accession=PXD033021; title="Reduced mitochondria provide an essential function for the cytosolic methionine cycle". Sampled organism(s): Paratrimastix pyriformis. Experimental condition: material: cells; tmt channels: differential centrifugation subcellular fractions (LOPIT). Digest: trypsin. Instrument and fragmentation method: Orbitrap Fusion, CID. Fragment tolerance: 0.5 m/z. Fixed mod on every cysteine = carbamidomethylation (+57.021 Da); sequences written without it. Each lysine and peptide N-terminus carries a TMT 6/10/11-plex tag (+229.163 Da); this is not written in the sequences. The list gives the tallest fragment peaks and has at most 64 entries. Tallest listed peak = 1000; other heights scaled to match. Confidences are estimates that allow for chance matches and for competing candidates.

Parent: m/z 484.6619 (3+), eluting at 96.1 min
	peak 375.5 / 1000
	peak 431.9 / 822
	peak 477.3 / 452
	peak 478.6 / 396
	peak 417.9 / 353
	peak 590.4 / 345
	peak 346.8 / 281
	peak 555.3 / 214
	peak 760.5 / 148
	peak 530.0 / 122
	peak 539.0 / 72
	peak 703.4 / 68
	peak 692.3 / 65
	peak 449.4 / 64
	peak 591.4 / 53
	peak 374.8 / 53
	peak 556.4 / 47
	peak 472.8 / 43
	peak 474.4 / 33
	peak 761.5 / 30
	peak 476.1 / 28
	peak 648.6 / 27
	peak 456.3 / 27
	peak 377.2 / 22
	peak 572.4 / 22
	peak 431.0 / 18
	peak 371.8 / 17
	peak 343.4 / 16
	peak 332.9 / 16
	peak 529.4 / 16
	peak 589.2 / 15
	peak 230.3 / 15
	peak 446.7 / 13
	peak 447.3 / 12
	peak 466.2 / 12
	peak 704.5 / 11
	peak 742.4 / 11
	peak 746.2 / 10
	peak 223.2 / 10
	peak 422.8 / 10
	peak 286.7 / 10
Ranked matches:
1) ILVHGLLTK (99%)
Calculated monoisotopic mass: 1450.9641 Da; Matched intensity: 84%; Backbone bonds with an ion: 7 of 8; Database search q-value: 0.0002; From protein: Mast cell surface antigen-1 (PAPYR_2747, A0ABQ8UVW8); Residues: 482-490; Organism: Paratrimastix pyriformis; Neutral mass: 1450.964 Da; Residues whose order the peaks leave open: I1-L2
Ion assignments:
y2+ 477.3
y3+ 590.4
y4+ 703.4
y5+ 760.5
y6++ 449.4
b2+ 456.3
b4+ 692.3
b4++ 346.8
b5++ 375.5
b6++ 431.9
b8++ 539.0
y3-H2O+ 572.4
b8-H2O++ 530.0
b3+ or y8++ 555.3
p-H2O+++ 478.6
y3+ iso1 591.4
y4+ iso1 704.5
y5+ iso1 761.5